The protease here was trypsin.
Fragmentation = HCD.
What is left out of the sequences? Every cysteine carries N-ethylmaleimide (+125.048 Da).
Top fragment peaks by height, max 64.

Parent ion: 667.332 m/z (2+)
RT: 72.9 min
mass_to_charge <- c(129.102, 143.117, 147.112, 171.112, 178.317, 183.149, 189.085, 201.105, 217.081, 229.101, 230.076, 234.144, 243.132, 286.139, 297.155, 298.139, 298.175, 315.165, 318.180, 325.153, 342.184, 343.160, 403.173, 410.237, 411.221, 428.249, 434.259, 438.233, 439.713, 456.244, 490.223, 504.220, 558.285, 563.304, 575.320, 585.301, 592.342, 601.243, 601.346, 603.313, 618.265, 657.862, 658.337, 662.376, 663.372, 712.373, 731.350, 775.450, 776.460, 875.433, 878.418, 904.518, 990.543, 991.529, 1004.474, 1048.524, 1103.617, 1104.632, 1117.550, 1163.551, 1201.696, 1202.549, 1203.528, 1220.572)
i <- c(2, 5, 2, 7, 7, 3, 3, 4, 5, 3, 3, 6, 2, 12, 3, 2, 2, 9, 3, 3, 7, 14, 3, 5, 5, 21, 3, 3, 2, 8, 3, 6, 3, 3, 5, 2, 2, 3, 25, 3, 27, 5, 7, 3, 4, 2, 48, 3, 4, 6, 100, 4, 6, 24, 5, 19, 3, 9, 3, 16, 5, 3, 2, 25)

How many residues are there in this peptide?
11 residues in total.

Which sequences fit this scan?
LGDGLFLNTCR
How sure: secure
Close rivals: n/a

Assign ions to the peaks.
y2 403.173; y3 504.220; y4 618.265; y5 731.350; y6 878.418; y6++ 439.713; y8 1048.524; y9 1163.551; y10 1220.572; b2 171.112; b3 286.139; b4 343.160; b5 456.244; b6 603.313; y4-NH3 601.243; b4-H2O 325.153; b5-H2O 438.233; b6-H2O 585.301; a2 143.117; a4 315.165; a5 428.249; a6 575.320; int. GDG 230.076; int. GLF 318.180
Further peaks fit a co-eluting peptide: MPLSQLVETVSK (2+, m/z 666.36): y1 147.112; b2 229.101; y2 234.144; b3 342.184; y4 434.259; y5 563.304; y6 662.376; y7 775.450; y9 990.543